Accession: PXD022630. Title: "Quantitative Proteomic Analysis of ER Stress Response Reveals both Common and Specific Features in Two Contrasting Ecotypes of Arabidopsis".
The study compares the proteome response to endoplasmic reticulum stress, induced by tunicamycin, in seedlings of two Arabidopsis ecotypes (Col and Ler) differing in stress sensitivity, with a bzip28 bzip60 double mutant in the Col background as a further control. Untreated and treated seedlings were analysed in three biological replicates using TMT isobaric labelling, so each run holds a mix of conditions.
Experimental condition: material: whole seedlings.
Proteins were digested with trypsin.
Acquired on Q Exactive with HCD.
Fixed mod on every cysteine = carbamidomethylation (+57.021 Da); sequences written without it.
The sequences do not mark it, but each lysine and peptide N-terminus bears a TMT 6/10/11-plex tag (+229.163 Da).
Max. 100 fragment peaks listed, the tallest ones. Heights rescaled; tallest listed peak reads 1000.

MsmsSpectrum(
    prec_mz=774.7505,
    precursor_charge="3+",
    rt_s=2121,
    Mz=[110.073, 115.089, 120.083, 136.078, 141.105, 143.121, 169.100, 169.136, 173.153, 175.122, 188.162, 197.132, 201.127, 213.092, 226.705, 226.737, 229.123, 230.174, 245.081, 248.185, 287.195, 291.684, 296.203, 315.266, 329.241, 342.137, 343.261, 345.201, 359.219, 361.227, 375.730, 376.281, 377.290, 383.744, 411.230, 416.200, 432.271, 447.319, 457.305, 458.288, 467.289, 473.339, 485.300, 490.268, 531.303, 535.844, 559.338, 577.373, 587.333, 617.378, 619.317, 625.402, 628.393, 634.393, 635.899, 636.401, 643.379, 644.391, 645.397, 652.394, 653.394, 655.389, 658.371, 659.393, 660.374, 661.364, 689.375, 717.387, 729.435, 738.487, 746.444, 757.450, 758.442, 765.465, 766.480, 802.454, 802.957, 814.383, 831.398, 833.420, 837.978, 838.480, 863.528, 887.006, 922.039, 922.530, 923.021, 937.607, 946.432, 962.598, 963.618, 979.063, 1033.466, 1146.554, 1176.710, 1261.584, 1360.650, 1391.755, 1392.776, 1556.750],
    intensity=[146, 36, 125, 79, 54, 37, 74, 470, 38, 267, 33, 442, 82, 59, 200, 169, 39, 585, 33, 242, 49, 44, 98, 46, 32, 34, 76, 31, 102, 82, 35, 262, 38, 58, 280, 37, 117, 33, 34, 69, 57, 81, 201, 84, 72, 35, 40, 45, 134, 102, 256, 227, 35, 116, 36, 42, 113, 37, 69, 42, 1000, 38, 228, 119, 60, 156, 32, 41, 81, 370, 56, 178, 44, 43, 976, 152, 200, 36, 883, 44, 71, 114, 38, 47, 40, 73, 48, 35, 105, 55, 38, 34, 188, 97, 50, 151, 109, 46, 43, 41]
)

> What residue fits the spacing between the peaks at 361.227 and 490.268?
The separation is 129.041, consistent with glutamate (E) at residue mass 129.043.

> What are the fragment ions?
175.12 (y1) | 361.23 (y3) | 490.27 (y4) | 619.32 (y5) | 831.40 (y7) | 416.20 (y7++) | 946.43 (y8) | 1033.47 (y9) | 1146.55 (y10) | 1261.58 (y11) | 1360.65 (y12) | 1556.75 (y14) | 287.20 (b1) | 485.30 (b3) | 653.39 (b5) | 766.48 (b6) | 863.53 (b7) | 962.60 (b8) | 1176.71 (b10) | 814.38 (y7-NH3) | 467.29 (b3-H2O) | 457.31 (a3) | 625.40 (a5) | 738.49 (a6) | 296.20 (internal PVV) | 342.14 (internal PDE) | 411.23 (internal PVVD) | 577.37 (internal PAIPVV) | 230.17 (cleaved tag) | 963.62 (b8 iso1)

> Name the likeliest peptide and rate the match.
GPTPAIPVVDLSDPDEESVR (0.99)

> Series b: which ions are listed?
b1, b3, b5, b6, b7, b8 and b10.

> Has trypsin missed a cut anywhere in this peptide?
Zero missed sites.

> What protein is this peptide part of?
Flavonol synthase/flavanone 3-hydroxylase (FLS1, Q96330), residues 38 to 57; it is shared, with other genes numbering 1.